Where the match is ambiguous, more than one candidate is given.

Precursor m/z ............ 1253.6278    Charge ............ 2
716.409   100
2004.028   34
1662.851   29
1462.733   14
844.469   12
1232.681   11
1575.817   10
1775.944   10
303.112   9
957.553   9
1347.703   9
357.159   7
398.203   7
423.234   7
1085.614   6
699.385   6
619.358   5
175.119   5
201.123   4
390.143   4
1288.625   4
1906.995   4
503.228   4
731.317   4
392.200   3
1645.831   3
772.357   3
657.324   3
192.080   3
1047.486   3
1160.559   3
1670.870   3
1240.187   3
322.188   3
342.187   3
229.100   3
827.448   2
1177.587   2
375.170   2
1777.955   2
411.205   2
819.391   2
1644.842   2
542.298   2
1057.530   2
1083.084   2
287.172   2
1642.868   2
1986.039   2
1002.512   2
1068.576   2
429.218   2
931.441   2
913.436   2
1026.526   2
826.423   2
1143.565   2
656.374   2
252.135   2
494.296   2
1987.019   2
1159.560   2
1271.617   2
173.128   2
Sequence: LSC(pam)QPMLSLDDFQLQPPVTFR
ID confidence: probable, 90%
Explained intensity: 83%
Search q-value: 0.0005
From protein: Nucleoplasmin-3 (NPM3, O75607)
Location: 103-123
Protein's organism: Homo sapiens
Observed mass: 2505.241 Da
Residues the ladder does not order: L1-S2, P5-M6, P17-V18
What each peak is:
716.409 → y6
2004.028 → y17
1662.851 → y14
1462.733 → y12
844.469 → y7
1232.681 → y10
1575.817 → y13
1775.944 → y15
303.112 → internal-C(pam)Q
957.553 → y8
1347.703 → y11
357.159 → b3-H2O
423.234 → y3
1085.614 → y9
699.385 → y6-NH3
619.358 → y5
175.119 → y1
201.123 → b2
390.143 → internal-SC(pam)Q
503.228 → b4
731.317 → b6
1645.831 → y14-NH3
657.324 → internal-PMLSLD
322.188 → y2
342.187 → internal-PML
229.100 → internal-PM
827.448 → y7-NH3
375.170 → b3
1644.842 → y14-H2O
542.298 → internal-PMLSL
1002.512 → y17 2+
1068.576 → y9-NH3
429.218 → internal-PMLS
931.441 → b8
913.436 → b8-H2O
1987.019 → y17-NH3
1159.560 → b10
173.128 → a2

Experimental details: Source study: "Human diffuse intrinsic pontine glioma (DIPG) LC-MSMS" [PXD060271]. Species of origin: Homo sapiens. Digestion was done with trypsin. Which instrument and fragmentation? Q Exactive HF and HCD.